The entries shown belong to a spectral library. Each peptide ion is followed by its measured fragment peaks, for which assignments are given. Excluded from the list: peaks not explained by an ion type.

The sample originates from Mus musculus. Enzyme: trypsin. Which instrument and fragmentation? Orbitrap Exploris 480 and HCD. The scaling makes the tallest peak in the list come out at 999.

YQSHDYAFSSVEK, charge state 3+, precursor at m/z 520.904
1. 225.099,449 "int. SH"
2. 258.145,530 "y2-H2O"
3. 276.156,492 "y2"
4. 340.126,260 "int. SHD"
5. 462.260,308 "y4"
6. 549.288,999 "y5"
7. 631.249,437 "b5"
8. 690.805,401 "y12-NH3++"
9. 696.356,807 "y6"
10. 767.387,425 "y7"
11. 794.317,309 "b6"
12. 865.352,476 "b7"
13. 1045.489,631 "y9"
Estimated probability: 99%